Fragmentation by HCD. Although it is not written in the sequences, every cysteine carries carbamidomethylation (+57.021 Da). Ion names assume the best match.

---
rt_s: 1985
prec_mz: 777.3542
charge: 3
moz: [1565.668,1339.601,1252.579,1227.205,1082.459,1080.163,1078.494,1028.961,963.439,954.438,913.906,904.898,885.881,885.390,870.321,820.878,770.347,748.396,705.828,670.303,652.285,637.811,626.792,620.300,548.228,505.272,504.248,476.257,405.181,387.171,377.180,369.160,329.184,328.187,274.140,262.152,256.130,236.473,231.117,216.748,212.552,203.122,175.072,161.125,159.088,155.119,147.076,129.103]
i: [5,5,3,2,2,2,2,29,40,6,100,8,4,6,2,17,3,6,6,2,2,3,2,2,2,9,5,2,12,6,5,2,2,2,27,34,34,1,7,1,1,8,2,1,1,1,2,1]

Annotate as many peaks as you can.
262.152 y2, 377.180 y3, 505.272 y4, 620.300 y5, 748.396 y6, 1252.579 y11, 626.792 y11 2+, 1339.601 y12, 670.303 y12 2+, 705.828 y13 2+, 770.347 y14 2+, 820.878 y15 2+, 885.390 y16 2+, 913.906 y17 2+, 963.439 y18 2+, 1028.961 y19 2+, 175.072 b2, 274.140 b3, 405.181 b4, 504.248 b5, 904.898 y17-H2O 2+, 954.438 y18-H2O 2+, 256.130 b3-H2O, 387.171 b4-H2O, 147.076 a2, 476.257 a5, 203.122 internal VM-CO, 231.117 internal VM

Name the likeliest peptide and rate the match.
{"SSVMVGETEASSSSQDKDKDSR": "99%"}

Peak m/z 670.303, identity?
The m/z 670.303 peak is y12 2+, meaning the last 12 residues (SSSSQDKDKDSR), charge 2+.